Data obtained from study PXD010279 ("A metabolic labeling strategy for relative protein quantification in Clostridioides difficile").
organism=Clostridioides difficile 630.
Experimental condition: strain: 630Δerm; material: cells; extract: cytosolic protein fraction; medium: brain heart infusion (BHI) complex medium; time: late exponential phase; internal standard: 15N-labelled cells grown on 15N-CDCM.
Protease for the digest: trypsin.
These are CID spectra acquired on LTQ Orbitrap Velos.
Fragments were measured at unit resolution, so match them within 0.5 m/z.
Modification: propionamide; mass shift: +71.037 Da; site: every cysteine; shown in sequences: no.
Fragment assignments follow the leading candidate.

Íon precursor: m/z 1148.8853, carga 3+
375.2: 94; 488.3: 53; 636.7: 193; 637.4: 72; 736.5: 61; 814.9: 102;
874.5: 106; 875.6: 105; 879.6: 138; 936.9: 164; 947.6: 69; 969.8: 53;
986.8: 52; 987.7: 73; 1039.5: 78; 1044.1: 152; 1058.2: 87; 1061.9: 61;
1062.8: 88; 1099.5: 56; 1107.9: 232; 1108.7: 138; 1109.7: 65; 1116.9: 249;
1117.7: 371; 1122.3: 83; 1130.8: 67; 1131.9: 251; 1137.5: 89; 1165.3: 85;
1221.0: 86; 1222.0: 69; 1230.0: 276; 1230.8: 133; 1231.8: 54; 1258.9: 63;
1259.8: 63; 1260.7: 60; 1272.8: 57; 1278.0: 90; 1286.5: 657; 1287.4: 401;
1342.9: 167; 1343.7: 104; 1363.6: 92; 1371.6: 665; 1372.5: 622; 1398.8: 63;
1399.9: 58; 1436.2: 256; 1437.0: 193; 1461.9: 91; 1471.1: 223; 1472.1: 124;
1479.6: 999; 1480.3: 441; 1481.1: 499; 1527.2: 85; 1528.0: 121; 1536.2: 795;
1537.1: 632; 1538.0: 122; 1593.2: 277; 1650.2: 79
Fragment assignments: [(947.6, "y9"), (636.7, "y12++"), (936.9, "y17++"), (1107.9, "y20++"), (1165.3, "y21++"), (1230.0, "y22++"), (1286.5, "y23++"), (1342.9, "y24++"), (1371.6, "y25++"), (1479.6, "y27++"), (1536.2, "y28++"), (1061.9, "y29+++"), (375.2, "b3"), (488.3, "b4"), (874.5, "b8"), (987.7, "b9"), (1593.2, "b29++"), (1650.2, "b30++"), (1099.5, "b10-NH3"), (1527.2, "y28-NH3++ or y28-H2O++")]
Best hit: M[Oxidation]NLLSEGILEDENVDENNQPINSGISVDKNK (confidence 99%)
Modifications: oxidation on M1
Elemental formula: C142H234N40O57S
Theoretical neutral mass: 3443.6362 Da
Precursor mass error: -0.6 ppm
Intensity explained: 42%
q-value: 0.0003
Protein match: Flagellar M-ring protein (fliF, Q18CY4)